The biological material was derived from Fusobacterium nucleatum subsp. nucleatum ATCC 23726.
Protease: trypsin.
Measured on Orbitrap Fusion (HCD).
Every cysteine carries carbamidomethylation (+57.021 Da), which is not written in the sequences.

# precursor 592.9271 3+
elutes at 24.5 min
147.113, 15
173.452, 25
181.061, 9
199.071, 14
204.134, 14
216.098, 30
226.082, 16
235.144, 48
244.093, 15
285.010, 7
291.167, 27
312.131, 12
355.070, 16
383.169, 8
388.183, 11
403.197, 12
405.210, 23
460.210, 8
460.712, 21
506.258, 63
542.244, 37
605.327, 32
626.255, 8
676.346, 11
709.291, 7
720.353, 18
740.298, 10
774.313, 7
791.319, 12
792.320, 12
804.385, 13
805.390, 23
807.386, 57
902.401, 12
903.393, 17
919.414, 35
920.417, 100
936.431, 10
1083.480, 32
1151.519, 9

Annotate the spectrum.
y1 +K	147.11
y2 +G	204.13
y3 +S	291.17
y4 +N	405.21
y5 +T	506.26
y6 +V	605.33
y7 +D	720.35
y8 +S	807.39
y9 +E	936.43
y11 +NT	1151.52
b2 +NE	244.09
b6	626.26
b7 +N	740.30
y4-NH3	388.18
b2-H2O	226.08
a2	216.10
internal SSH	312.13
internal SSHA	383.17

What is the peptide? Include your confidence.
NESSHANTESDVTNSGK [almost certain, 99%]